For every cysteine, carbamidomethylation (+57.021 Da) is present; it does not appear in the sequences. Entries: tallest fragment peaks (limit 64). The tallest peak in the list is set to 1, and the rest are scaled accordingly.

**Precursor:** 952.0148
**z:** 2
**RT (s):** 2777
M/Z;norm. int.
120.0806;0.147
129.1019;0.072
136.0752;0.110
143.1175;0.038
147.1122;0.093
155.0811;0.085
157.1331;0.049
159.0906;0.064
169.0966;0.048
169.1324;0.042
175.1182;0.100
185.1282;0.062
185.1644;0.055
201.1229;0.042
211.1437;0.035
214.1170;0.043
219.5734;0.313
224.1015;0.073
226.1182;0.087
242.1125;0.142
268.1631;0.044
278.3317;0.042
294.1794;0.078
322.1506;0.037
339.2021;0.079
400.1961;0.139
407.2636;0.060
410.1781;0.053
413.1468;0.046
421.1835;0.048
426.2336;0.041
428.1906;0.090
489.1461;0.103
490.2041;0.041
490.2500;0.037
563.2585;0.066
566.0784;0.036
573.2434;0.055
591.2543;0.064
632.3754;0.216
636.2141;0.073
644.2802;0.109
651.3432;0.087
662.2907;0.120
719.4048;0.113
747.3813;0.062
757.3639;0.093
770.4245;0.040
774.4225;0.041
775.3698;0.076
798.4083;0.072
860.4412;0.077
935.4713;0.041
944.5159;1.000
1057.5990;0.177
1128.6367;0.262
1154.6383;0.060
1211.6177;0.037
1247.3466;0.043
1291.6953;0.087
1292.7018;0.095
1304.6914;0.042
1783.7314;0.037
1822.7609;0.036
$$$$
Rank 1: LAPGSWYALPQSPQLFK
Confidence: 99%
Mods: none
Elemental formula: C92H135N21O23
Mass error: +5.8 ppm
Matched intensity: 66%
Bond coverage: 12 of 16
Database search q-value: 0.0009
Precursor neutral mass: 1902.015 Da
Order not shown by the fragments: L1-A2, P3-G4, P10-Q11, P13-Q14
Fragment annotation: imm. F = 120.0806, y1-H2O = 129.1019, imm. Y = 136.0752, y1 = 147.1122, int PG = 155.0811, a2 = 157.1331, imm. W = 159.0906, int AP = 169.0966, b2 = 185.1282, int LP = 211.1437, int PGS-H2O = 224.1015, int PQ = 226.1182, int PGS = 242.1125, y2 = 294.1794, b4 = 339.2021, y3 = 407.2636, int WYA = 421.1835, b5 = 426.2336, int PGSW = 428.1906, int PGSWY = 591.2543, y5 = 632.3754, int PQSPQL = 651.3432, int PGSWYA = 662.2907, y6 = 719.4048, a7 = 747.3813, b7-H2O = 757.3639, b7 = 775.3698, y8 = 944.5159, y9 = 1057.5990, y10 = 1128.6367, y11 = 1291.6953, y11 13C = 1292.7018

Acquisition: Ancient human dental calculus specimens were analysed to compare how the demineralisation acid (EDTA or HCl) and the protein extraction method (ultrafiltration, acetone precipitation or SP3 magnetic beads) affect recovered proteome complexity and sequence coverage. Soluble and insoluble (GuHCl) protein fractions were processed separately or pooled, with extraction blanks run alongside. Conditions of this sample: organism: Homo sapiens; material: ancient dental calculus; protein fraction: insoluble (GuHCl). Protein digestion was performed with trypsin.